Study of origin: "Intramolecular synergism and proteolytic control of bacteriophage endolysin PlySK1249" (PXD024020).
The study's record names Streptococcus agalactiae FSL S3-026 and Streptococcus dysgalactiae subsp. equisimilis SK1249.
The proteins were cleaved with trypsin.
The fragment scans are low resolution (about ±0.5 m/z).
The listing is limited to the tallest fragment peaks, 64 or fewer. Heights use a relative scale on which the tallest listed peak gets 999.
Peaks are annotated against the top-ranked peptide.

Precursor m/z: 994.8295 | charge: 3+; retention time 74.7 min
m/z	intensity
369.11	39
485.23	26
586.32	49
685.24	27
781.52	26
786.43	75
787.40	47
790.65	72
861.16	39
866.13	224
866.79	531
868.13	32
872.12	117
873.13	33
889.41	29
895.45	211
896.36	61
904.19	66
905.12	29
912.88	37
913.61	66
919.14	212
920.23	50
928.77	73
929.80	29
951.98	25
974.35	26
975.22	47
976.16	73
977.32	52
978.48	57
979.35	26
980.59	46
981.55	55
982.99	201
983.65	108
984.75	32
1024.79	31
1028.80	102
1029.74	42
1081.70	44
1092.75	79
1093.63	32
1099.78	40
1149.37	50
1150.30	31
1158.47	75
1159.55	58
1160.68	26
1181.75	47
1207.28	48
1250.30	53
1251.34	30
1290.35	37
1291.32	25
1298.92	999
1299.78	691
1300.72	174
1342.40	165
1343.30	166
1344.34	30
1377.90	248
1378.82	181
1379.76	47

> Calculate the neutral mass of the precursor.
2981.467 Da, obtained as 3 × (m/z − 1.00728).

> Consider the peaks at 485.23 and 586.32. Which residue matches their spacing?
The spacing comes out at 101.09. That corresponds to threonine (T), residue mass 101.05.

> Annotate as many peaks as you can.
* 485.23 = y3
* 586.32 = y4
* 685.24 = y5
* 786.43 = y6
* 787.40 = y6 iso1
* 866.13 = y23 3+
* 872.12 = y15 2+
* 895.45 = y24 3+
* 919.14 = y25 3+
* 1028.80 = y18 2+
* 1092.75 = y19 2+
* 1158.47 = y10
* 1159.55 = y10 iso1
* 1298.92 = y23 2+
* 1342.40 = y24 2+
* 1377.90 = y25 2+

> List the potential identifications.
EVASPSDLQSLLYGHQVGDSITVTFYR
ID confidence: 0.99
Runners-up: none close

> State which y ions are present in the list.
y3, y4, y5, y6, y10, y15, y18, y19, y23, y24 and y25.

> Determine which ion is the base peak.
m/z 1298.92 is y23 2+: the last 23 residues (PSDLQSLLYGHQVGDSITVTFYR), charge 2+.

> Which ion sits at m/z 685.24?
Peak at m/z 685.24, assigned y5: the last 5 residues (VTFYR), charge 1+.

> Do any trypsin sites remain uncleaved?
Missed sites: 0.